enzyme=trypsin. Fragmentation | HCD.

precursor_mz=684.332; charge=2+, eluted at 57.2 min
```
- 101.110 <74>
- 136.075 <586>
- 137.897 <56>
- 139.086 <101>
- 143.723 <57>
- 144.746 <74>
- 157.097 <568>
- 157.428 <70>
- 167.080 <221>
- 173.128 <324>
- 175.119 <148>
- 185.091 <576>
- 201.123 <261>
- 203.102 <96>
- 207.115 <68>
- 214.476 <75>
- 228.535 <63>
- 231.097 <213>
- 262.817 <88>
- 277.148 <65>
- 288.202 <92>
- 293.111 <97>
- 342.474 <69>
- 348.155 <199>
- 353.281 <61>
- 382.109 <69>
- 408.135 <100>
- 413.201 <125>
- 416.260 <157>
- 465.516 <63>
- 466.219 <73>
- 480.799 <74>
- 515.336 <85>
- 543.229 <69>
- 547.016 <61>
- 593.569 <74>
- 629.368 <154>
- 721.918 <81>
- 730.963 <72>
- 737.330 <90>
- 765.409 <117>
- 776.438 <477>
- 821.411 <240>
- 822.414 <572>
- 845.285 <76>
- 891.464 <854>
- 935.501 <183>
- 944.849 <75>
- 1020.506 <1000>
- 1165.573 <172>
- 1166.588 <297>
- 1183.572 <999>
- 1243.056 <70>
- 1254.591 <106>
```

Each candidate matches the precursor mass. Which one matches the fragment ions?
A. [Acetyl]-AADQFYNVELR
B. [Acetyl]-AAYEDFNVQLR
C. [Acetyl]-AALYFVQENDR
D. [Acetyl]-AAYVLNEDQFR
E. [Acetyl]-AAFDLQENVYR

Option B.

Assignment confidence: 0.99
Annotated peaks: 1020.506 y8, 1183.572 y9, 891.464 y7, 136.075 Y immonium, 185.091 b2, 157.097 a2, 776.438 y6, 167.080 b2-H2O, 348.155 b3, 416.260 y3, 629.368 y5, 175.119 y1, 293.111 int. YE, 288.202 y2